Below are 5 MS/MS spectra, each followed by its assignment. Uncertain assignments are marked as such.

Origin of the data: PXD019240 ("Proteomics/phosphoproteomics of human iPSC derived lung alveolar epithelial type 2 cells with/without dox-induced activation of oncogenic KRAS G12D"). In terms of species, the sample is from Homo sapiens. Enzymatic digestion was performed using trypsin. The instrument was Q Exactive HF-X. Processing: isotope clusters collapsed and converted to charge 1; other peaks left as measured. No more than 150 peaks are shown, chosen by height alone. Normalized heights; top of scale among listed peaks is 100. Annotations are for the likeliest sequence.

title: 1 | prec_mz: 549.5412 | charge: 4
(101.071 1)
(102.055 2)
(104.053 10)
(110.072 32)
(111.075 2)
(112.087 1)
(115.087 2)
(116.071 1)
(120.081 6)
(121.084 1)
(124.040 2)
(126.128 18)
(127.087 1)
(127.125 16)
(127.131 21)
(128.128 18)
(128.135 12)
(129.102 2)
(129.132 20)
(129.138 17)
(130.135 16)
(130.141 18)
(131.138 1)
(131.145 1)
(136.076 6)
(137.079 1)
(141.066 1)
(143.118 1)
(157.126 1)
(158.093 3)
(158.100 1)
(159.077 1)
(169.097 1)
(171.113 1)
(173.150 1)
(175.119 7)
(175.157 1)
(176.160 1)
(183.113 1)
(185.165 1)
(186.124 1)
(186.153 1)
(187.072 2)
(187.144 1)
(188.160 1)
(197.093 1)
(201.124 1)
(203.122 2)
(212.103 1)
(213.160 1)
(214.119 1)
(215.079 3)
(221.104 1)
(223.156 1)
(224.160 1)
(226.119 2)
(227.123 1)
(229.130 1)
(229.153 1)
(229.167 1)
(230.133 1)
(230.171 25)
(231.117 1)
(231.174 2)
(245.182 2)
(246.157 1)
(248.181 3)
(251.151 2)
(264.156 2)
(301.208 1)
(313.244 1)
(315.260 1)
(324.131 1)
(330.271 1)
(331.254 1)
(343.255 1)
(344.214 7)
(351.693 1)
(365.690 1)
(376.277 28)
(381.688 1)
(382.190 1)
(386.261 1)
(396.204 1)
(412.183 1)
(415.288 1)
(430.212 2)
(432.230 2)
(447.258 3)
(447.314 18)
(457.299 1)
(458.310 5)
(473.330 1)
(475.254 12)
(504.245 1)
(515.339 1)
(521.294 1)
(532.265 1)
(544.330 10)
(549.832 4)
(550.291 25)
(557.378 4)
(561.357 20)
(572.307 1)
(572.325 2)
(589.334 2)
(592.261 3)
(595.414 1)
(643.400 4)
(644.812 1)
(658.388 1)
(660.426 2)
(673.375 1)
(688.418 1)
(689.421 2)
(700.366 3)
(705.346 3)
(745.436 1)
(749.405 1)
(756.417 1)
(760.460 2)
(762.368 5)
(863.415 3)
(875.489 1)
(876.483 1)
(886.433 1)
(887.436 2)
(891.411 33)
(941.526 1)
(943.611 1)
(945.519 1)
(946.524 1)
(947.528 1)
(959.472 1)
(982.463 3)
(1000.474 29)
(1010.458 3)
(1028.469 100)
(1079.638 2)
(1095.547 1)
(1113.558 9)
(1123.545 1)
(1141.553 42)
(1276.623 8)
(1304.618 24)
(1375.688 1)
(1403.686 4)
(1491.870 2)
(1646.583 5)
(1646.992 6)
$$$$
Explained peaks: y1 376.277, y2 447.314, y3 561.357, y4 660.426, b2 432.230, b3 592.261, b4 705.346, b5 762.368, b6 891.411, b7 1028.469, b8 1141.553, b9 1304.618, b10 1403.686, y3-17 544.330, y4-17 643.400, b7-18 1010.458, b8-18 1123.545, a6 863.415, a7 1000.474, a8 1113.558, a9 1276.623, a10 1375.688, int LG-28 143.118, int GE-28 159.077, int LG 171.113, int VN-28 186.124, int GE 187.072, int VM-28 203.122, int VN 214.119, int HL-28 223.156, int VM 231.117, int HL 251.151, int GEH 324.131, imm(E) 102.055, imm(M) 104.053, imm(H) 110.072, imm(Y) 136.076, intact tag 230.171, reporter 126.128, reporter 127.125, reporter 127.131, reporter 128.128, reporter 128.135, reporter 129.132, reporter 129.138, reporter 130.135, reporter 130.141, reporter 131.138, reporter 131.145, imm(H) iso1 111.075, imm(Y) iso1 137.079, intact tag iso1 231.174
Call: (+229.16)-SDC(+57.02)LGEHLYVMVNAK(+229.16) at M+1
Estimated probability: 99%
Could also be: -
Formula: C90[13C]8H158N22[15N]2O28S2 | Share of listed intensity explained: 77% | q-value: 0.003 | Protein: Methylosome subunit pICln (CLNS1A, P54105)

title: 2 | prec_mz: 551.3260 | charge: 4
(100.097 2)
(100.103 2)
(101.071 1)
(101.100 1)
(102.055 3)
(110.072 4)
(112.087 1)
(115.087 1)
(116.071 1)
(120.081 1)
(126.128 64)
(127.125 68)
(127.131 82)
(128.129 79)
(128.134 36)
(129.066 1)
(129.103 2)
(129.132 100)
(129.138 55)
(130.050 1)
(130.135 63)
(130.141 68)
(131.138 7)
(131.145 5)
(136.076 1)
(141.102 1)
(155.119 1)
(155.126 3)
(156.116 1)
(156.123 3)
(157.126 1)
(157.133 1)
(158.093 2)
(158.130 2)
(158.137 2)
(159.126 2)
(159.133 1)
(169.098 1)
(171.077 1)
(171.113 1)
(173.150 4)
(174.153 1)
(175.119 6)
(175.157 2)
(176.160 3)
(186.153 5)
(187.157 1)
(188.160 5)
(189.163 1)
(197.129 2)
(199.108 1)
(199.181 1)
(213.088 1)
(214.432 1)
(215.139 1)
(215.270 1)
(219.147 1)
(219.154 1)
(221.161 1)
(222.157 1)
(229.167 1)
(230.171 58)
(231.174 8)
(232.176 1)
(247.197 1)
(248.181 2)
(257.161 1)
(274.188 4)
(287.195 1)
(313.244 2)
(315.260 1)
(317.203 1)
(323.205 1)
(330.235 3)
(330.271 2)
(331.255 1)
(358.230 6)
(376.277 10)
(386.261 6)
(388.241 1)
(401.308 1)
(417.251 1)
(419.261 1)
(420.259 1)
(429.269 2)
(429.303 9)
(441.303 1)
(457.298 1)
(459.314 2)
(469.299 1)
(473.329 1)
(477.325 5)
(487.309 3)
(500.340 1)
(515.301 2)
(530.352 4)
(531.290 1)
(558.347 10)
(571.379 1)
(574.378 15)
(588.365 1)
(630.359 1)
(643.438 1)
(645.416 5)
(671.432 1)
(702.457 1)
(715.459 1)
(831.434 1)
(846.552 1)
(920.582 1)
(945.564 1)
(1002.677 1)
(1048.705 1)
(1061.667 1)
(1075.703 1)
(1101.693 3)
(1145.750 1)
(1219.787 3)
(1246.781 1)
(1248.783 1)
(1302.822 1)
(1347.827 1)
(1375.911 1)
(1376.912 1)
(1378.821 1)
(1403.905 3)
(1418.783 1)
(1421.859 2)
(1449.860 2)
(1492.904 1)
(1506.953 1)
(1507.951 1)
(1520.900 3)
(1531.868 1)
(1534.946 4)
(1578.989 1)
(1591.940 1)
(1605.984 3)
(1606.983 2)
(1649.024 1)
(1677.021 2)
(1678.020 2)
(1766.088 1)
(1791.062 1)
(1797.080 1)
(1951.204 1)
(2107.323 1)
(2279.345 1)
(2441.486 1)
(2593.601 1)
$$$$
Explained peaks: y1 175.119, y2 274.188, y4 531.290, y5 630.359, y7 831.434, y10 1418.783, y11 1531.868, b2 429.303, b3 558.347, b4 671.432, y1-17 158.093, y2-17 257.161, a2 401.308, a3 530.352, a4 643.438, imm(Q) 101.071, imm(E) 102.055, imm(R-17) 112.087, intact tag 230.171, reporter 126.128, reporter 127.125, reporter 127.131, reporter 128.129, reporter 128.134, reporter 129.132, reporter 129.138, reporter 130.135, reporter 130.141, reporter 131.138, reporter 131.145, intact tag iso1 231.174, intact tag iso2 232.176
Call: AK(+229.16)EILTK(+229.16)ESNVQEVR
Estimated probability: 99%
Could also be: -
Formula: C90[13C]8H170N24[15N]2O30 | Share of listed intensity explained: 79% | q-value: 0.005

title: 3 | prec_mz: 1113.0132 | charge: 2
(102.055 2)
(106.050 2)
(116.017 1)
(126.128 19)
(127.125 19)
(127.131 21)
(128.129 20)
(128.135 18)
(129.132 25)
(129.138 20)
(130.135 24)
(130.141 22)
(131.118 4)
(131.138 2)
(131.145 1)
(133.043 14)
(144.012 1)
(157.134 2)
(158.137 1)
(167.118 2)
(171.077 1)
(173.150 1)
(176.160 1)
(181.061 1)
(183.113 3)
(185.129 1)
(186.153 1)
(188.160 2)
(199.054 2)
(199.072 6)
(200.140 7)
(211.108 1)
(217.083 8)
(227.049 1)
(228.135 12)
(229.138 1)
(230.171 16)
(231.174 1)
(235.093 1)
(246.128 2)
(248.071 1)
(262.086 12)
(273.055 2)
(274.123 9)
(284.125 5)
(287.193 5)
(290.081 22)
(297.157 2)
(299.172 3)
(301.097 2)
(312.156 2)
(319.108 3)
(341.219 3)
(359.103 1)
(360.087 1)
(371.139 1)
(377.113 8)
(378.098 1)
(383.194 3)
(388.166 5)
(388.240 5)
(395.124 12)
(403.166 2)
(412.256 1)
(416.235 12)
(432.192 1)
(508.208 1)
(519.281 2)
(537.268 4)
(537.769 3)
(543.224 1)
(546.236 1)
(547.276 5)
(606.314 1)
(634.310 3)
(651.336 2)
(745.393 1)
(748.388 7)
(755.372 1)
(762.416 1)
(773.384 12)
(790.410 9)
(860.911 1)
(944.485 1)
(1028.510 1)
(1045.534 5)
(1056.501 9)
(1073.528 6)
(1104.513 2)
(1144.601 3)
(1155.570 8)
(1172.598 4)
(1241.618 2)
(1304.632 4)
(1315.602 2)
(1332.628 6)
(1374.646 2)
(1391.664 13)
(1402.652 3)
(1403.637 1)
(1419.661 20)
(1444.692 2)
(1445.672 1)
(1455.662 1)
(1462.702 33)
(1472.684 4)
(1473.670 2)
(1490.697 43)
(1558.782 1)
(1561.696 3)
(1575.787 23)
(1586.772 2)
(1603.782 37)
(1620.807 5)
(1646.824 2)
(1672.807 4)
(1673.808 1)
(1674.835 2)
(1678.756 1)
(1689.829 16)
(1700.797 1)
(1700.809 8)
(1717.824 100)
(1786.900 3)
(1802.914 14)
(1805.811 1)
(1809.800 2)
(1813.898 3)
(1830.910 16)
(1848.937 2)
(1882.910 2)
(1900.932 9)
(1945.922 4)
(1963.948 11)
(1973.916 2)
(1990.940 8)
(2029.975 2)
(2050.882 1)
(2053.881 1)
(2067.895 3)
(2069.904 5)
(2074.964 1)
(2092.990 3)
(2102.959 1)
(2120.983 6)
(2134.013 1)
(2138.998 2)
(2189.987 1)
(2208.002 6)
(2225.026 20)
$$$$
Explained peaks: y1 106.050, y2 235.093, y3 395.124, y4 508.208, y15 1678.756, y16 1809.800, b1 287.193, b2 416.235, b3 547.276, b4 634.310, b5 790.410, b7 944.485, b8 1073.528, b9 1172.598, b10 1332.628, b11 1419.661, b12 1490.697, b13 1603.782, b14 1717.824, b15 1830.910, b16 1990.940, y2-18 217.083, y3-18 377.113, b5-17 773.384, b8-17 1056.501, b9-17 1155.570, b10-17 1315.602, b12-18 1472.684, b12-17 1473.670, b14-17 1700.809, b15-17 1813.898, b16-17 1973.916, b17-17 2102.959, a2 388.240, a3 519.281, a4 606.314, a5 762.416, a8 1045.534, a9 1144.601, a10 1304.632, a11 1391.664, a12 1462.702, a13 1575.787, a14 1689.829, a15 1802.914, precursor-17(2+) 1104.513, precursor 2225.026, int AL-28 157.134, int AL 185.129, int LN-28 200.140, int LN 228.135, int LC(+57.02)-28 246.128, int C(+57.02)S 248.071, int C(+57.02)E-28 262.086, int LC(+57.02) 274.123, int PGE 284.125, int C(+57.02)E 290.081, int ALN 299.172, int C(+57.02)SA-18 301.097, int C(+57.02)SA 319.108, int LNL 341.219, int PGEV 383.194, int NLC(+57.02) 388.166, int LC(+57.02)E 403.166, int ALNL 412.256, int C(+57.02)SAL 432.192, int PGEVC(+57.02) 543.224, imm(E) 102.055, imm(C(cam)) 133.043, intact tag 230.171, reporter 126.128, reporter 127.125, reporter 127.131, reporter 128.129, reporter 128.135, reporter 129.132, reporter 129.138, reporter 130.135, reporter 130.141, reporter 131.138, reporter 131.145, int LN iso1 229.138, intact tag iso1 231.174
Call: (+229.16)-GEMSRPGEVC(+57.02)SALNLC(+57.02)ES
Estimated probability: 99%
Could also be: -
Formula: C86[13C]4H150N25[15N]O33S3 | Share of listed intensity explained: 84% | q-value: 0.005 | Protein: Prosaposin (PSAP, P07602)

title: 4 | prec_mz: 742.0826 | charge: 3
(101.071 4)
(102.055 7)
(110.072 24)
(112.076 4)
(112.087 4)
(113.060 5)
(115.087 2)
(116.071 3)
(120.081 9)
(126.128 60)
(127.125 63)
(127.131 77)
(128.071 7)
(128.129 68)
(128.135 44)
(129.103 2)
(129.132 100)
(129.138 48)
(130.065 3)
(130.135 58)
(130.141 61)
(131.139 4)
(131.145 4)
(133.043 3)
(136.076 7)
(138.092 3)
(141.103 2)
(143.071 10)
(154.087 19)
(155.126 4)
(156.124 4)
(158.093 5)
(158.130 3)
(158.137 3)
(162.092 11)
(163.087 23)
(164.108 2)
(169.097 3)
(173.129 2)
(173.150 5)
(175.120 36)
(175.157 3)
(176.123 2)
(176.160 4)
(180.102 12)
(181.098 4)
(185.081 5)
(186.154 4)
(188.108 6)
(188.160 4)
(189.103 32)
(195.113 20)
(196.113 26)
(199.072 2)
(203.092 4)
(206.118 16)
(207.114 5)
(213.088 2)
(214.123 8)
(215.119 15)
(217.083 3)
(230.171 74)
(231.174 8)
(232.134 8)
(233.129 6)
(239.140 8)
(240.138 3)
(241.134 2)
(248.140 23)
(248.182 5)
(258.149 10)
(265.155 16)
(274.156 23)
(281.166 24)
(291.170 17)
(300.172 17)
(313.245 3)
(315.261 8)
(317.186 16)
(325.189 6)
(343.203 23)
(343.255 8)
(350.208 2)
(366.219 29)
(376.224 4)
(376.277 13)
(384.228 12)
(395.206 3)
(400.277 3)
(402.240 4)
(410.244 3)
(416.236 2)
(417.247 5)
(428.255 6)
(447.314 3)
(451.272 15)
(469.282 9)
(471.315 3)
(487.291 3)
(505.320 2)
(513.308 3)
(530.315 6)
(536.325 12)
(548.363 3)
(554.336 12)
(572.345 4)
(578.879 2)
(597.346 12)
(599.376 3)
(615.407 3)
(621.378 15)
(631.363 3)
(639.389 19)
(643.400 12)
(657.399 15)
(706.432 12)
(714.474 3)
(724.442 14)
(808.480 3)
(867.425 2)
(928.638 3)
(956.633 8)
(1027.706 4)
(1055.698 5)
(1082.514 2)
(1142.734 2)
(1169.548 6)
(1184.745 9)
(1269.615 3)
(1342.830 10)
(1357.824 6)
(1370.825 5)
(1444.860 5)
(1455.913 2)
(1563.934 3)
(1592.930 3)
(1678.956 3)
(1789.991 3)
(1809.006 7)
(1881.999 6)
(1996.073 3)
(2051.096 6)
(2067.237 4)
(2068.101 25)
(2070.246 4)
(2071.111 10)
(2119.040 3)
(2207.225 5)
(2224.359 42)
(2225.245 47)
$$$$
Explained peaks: y1 175.120, y3 417.247, y7 867.425, y9 1082.514, y10 1169.548, y15 1881.999, b1 343.255, b2 400.277, b3 471.315, b4 599.376, b5 956.633, b6 1055.698, b7 1142.734, b9 1357.824, b10 1444.860, b12 1678.956, y1-17 158.093, b13-18 1789.991, a1 315.261, a5 928.638, a6 1027.706, imm(Q) 101.071, imm(E) 102.055, imm(R-17) 112.087, imm(F) 120.081, intact tag 230.171, reporter 126.128, reporter 127.125, reporter 127.131, reporter 128.129, reporter 128.135, reporter 129.132, reporter 129.138, reporter 130.135, reporter 130.141, reporter 131.139, reporter 131.145, y1 iso1 176.123, intact tag iso1 231.174
Call: (+229.16)-LGAQK(+229.16)VSSQSFSEIER
Estimated probability: 85%
Could also be: -
Formula: C91[13C]8H164N24[15N]2O31 | Share of listed intensity explained: 45% | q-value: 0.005 | Protein: ADP-ribosylation factor GTPase-activating protein 2 (ARFGAP2, Q8N6H7)

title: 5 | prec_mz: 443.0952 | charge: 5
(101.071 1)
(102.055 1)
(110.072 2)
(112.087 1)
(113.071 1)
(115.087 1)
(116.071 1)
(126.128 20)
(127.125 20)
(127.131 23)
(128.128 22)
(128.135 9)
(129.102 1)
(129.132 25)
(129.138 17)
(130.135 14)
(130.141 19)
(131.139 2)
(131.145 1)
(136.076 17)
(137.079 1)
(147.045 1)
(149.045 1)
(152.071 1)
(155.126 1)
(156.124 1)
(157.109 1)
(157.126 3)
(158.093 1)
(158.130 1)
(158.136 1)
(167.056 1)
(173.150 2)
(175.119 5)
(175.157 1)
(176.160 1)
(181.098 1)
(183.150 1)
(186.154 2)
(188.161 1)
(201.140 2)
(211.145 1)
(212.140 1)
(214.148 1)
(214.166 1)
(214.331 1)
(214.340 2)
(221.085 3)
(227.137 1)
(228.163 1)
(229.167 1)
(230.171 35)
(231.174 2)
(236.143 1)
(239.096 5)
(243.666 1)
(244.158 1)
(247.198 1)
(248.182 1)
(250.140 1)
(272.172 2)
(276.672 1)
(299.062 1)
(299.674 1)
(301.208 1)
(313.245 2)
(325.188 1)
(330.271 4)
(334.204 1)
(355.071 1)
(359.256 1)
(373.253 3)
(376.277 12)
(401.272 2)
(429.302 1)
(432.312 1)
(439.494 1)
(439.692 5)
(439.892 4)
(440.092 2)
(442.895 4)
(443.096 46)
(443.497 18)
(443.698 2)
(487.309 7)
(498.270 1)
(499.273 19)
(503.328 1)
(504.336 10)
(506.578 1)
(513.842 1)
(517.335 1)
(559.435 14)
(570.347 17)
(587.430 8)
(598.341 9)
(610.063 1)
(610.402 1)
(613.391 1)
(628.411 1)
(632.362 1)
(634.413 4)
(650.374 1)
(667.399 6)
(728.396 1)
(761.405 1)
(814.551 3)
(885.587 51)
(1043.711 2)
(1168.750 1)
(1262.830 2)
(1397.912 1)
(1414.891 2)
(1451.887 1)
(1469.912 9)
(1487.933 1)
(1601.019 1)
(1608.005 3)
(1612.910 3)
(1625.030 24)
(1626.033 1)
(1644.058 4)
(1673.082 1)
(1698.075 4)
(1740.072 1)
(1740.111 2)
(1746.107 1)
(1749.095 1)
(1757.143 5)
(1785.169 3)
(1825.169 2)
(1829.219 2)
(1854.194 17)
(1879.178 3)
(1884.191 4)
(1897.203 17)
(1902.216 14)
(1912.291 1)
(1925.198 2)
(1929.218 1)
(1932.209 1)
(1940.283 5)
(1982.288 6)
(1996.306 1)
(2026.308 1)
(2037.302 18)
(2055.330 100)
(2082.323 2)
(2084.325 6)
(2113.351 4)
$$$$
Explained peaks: y1 175.119, y2 272.172, y5 1043.711, y8 1644.058, y9 1757.143, y10 1854.194, b2(2+) 228.163, b6 1168.750, b7(2+) 613.391, b9 1940.283, y1-18 157.109, y1-17 158.093, y5-17(2+) 513.842, y9-17 1740.111, a1 330.271, a9 1912.291, precursor-18(5+) 439.494, precursor-17(5+) 439.692, precursor(5+) 443.096, imm(E) 102.055, imm(R-17) 112.087, intact tag 230.171, reporter 126.128, reporter 127.125, reporter 127.131, reporter 128.128, reporter 128.135, reporter 129.132, reporter 129.138, reporter 130.135, reporter 130.141, reporter 131.139, reporter 131.145, intact tag iso1 231.174, precursor-17(5+) iso1 439.892, precursor-17(5+) iso2 440.092
Call: (+229.16)-KPLNK(+229.16)EGK(+229.16)K(+229.16)PR
Estimated probability: 70%
Could also be: K(+229.16)PLNK(+229.16)EGK(+229.16)K(+229.16)PR, probability 20%
The doubt is over which residue is modified.
Protein: Small ribosomal subunit protein eS6 (RPS6, P62753)